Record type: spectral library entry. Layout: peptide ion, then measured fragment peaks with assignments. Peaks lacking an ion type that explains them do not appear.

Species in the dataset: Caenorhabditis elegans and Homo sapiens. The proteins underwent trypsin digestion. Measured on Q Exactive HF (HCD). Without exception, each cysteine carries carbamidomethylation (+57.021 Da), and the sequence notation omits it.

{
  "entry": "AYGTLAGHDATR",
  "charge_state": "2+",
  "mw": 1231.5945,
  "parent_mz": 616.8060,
  "ions": [[86.097, 23, "Imm-L/I"], [110.071, 8, "Imm-H"], [136.076, 72, "Imm-Y"], [159.076, 9, "internal GT"], [175.119, 35, "y1"], [185.129, 7, "internal LA"], [187.144, 10, "internal TL-CO"], [207.113, 100, "a2"], [215.139, 7, "internal TL"], [235.108, 39, "b2"], [292.130, 13, "b3"], [304.129, 9, "internal YGT-H2O"], [322.140, 8, "internal YGT"], [328.657, 8, "y6²⁺"], [343.197, 6, "internal GTLA"], [347.205, 28, "y3"], [364.177, 16, "y7²⁺"], [375.167, 17, "b4-H2O"], [393.175, 10, "b4"], [420.718, 21, "y8²⁺"], [462.233, 15, "y4"], [471.238, 11, "y9²⁺"], [490.748, 10, "y10-H2O²⁺"], [499.755, 17, "y10²⁺"], [572.275, 7, "y11-H2O²⁺"], [599.284, 15, "y5"], [656.311, 65, "y6"], [727.349, 84, "y7"], [840.434, 37, "y8"], [941.481, 7, "y9"], [998.501, 50, "y10"]]
}
Certainty: 0.99

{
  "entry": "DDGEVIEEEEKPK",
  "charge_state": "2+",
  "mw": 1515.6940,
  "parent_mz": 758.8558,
  "ions": [[129.102, 94, "y1-H2O"], [130.086, 23, "y1-NH3"], [147.113, 59, "y1"], [187.071, 64, "internal GE"], [201.123, 34, "internal EV-CO"], [203.067, 15, "a2"], [229.117, 18, "internal EV"], [231.061, 55, "b2"], [240.135, 22, "internal EK-H2O"], [244.165, 56, "y2"], [258.145, 37, "internal EK"], [259.094, 22, "internal EE"], [268.130, 15, "internal GEV-H2O"], [286.139, 34, "internal GEV"], [288.082, 53, "b3"], [302.098, 15, "internal DGE"], [372.259, 22, "y3"], [388.135, 18, "internal EEE"], [389.130, 28, "a4"], [399.114, 29, "b4-H2O"], [417.125, 100, "b4"], [516.191, 25, "b5"], [888.435, 62, "y7"], [1001.516, 78, "y8"], [1100.587, 32, "y9"]]
}
Certainty: 0.99

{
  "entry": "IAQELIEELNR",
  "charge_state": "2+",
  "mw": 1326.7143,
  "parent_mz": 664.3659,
  "ions": [[101.071, 71, "Imm-Q"], [102.055, 19, "Imm-E"], [157.134, 45, "a2"], [175.119, 40, "y1"], [185.129, 44, "b2"], [200.103, 38, "internal AQ"], [215.139, 27, "internal EL-CO"], [243.134, 26, "internal EL"], [258.109, 33, "internal QE"], [289.162, 19, "y2"], [313.187, 33, "b3"], [329.146, 31, "internal AQE"], [371.193, 17, "internal QEL"], [402.246, 29, "y3"], [442.230, 29, "b4"], [531.289, 40, "y4"], [563.305, 36, "y9-H2O²⁺"], [660.333, 93, "y5"], [773.417, 100, "y6"], [886.502, 78, "y7"], [1015.543, 63, "y8"], [1143.596, 23, "y9"], [1214.641, 22, "y10"]]
}
Certainty: 0.99